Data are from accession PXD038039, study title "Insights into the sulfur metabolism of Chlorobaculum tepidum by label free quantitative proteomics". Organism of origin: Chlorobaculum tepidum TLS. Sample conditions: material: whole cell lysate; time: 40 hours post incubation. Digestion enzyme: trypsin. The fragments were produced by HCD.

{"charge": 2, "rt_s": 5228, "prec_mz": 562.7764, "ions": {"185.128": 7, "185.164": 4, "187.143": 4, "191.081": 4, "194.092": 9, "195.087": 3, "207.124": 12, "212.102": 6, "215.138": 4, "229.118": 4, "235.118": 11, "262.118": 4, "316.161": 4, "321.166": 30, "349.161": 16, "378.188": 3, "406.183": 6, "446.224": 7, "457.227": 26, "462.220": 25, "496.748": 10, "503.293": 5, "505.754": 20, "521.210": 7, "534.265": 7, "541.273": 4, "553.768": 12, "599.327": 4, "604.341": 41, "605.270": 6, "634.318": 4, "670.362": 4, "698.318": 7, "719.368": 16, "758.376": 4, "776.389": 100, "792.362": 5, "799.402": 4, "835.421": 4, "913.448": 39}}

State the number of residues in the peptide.
The peptide has 12 residues.

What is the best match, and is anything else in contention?
  GGPHGDTGLTGR 0.99

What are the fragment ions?
776.389 (y8), 604.341 (y6), 913.448 (y9), 321.166 (a4), 457.227 (y9 2+), 505.754 (y10 2+), 719.368 (y7), 349.161 (b4), 553.768 (precursor-H2O 2+), 207.124 (int PH-CO), 235.118 (int PH), 496.748 (y10-H2O 2+), 194.092 (b3-H2O), 534.265 (y11 2+), 521.210 (b6), 212.102 (b3), 406.183 (b5), 503.293 (y5), 792.362 (b9), 215.138 (int LT), 758.376 (y8-H2O), 187.143 (int LT-CO), 316.161 (y3-NH3), 378.188 (a5), 195.087 (int HG)